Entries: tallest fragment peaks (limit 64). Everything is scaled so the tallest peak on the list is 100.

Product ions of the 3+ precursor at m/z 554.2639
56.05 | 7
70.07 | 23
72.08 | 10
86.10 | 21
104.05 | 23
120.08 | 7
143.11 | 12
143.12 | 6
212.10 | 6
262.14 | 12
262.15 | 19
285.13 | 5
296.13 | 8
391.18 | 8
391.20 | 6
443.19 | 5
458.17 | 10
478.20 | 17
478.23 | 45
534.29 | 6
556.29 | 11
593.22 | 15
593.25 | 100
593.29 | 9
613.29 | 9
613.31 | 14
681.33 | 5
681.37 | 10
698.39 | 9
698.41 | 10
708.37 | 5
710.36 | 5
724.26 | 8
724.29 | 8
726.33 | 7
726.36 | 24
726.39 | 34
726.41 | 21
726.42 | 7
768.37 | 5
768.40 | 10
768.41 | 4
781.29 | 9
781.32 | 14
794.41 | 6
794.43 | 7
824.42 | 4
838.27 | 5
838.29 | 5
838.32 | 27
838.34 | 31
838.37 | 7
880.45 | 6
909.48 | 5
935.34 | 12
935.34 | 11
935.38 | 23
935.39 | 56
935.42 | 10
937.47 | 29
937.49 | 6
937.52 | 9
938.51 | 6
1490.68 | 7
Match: GLGTHFLPGGMDSESR
Match confidence: 0.99
PTMs: none | Monoisotopic mass: 1659.7675 Da | Matched intensity: 54% | Bonds covered: 10 of 15 | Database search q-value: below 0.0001 | Species: Limosilactobacillus reuteri | Stretches of unproven order: G1-L2, G3-F6, S15-R16
Interpreted peaks:
ion	m/z
y_5	593.25
y_9	935.39
y_4	478.23
b_7	726.39
y_8	838.34
M immonium	104.05
P immonium	70.07
L/I immonium	86.10
y_2	262.15
y_7	781.32
b_6	613.31
a_2	143.11
a_7	698.41
PGGMD internal	458.17
GTH internal	296.13
y_6	724.29
y_14	1490.68
F immonium	120.08
b_9	880.45
PGG internal	212.10
y_3	391.20
b_10 13C	938.51
b_10	937.49
b_7-H2O	708.37

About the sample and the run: The sample: organism: Lactobacillus reuteri; strain: ATCC 23272; material: cell pellet; time: 60 h growth; medium: MRS broth, anaerobic. The protease here was trypsin. Instrument used: TripleTOF 5600.